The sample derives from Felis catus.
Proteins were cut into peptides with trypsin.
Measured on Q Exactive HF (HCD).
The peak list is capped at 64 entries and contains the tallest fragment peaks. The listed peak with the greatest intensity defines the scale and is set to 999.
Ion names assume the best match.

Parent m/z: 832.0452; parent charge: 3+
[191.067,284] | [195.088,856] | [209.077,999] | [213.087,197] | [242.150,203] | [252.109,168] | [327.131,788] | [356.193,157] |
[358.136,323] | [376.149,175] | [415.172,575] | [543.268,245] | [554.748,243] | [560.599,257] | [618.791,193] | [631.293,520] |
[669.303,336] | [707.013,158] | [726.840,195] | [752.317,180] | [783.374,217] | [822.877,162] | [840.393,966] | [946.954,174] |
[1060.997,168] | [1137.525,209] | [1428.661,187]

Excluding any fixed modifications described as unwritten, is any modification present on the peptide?
No reportable modification.

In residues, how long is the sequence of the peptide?
Length: 23 residues.

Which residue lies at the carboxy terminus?
Aspartate (D).

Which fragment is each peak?
191.067	y2 +GD
376.149	y4 +QG
195.088	b2 +HG
252.109	b3 +G
415.172	b4 +Y
543.268	b5 +K
554.748	b10 2+
618.791	b11 2+ +K
726.840	b13 2+ +TD
783.374	b14 2+ +L
840.393	b15 2+ +N
358.136	y4-H2O
213.087	PD internal
242.150	LQ internal
327.131	NPD internal
356.193	NLQ internal

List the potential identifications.
#1 HGGYKPSDEHKTDLNPDNLQGGD [very high, 99%]

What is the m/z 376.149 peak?
m/z 376.149 is due to y4, that is, the last 4 residues (QGGD), charge 1+.